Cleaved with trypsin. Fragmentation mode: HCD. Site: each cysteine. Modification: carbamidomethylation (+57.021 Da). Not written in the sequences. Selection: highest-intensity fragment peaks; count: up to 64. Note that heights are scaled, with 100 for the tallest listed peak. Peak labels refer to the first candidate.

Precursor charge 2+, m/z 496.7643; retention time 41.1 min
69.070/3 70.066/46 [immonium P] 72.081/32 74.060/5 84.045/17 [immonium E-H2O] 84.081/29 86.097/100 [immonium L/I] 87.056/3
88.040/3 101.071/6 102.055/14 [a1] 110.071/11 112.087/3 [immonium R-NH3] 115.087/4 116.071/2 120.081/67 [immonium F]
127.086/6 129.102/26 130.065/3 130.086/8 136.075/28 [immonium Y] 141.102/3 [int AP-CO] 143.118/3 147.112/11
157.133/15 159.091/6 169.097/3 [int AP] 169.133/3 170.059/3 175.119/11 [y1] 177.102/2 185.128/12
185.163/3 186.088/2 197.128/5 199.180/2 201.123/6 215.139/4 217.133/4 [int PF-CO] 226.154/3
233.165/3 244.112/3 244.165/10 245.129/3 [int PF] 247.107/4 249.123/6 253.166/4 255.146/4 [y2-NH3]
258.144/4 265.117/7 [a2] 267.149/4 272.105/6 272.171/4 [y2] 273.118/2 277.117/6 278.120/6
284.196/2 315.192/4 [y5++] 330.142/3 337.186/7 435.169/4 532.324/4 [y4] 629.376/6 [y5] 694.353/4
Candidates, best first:
1. EYAPFLPR (high)
Modifications: none | Molecular formula: C48H69N11O12 | Calculated mass: 991.5127 Da | Matched intensity: 52% | Backbone bonds with an ion: 4 of 7